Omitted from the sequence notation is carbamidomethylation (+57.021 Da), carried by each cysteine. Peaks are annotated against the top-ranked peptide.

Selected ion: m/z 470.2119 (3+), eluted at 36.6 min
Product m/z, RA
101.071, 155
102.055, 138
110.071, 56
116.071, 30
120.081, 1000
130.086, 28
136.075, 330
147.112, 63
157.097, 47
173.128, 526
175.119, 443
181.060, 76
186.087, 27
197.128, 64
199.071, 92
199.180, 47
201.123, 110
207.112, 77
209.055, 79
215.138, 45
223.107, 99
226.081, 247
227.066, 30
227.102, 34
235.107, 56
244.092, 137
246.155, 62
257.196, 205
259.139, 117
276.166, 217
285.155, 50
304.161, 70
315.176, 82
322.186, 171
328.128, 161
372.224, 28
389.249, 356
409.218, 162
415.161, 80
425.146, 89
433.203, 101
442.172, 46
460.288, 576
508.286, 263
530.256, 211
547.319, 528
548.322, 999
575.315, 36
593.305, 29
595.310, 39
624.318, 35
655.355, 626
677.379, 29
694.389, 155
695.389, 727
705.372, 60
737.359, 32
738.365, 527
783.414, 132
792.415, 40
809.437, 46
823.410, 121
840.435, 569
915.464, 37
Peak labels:
175.119	y1
304.161	y2
433.203	y3
530.256	y4
223.107	a2
102.055	imm(E)
136.075	imm(Y)
Top candidate: SYEEIDAAPEER (90%)
PTMs: none; Formula: C59H89N15O25; Explained intensity: 12%; Protein: Elongation factor Tu (G4V780); Protein's organism: Schistosoma mansoni; Measured neutral mass: 1407.614 Da
Apparently also in the isolation window: VGQFVYAR (2+, m/z 470.26): b2 157.097, y2 246.155, b3 285.155, y3 409.218, y4 508.286, y5 655.355, y6 783.414, y7 840.435

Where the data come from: Biological source: Schistosoma mansoni. The sample: material: esophageal fragment of adult worm; time: adult, 45 days after mouse infection. The digesting enzyme was trypsin. For these measurements the instrument was Q Exactive HF.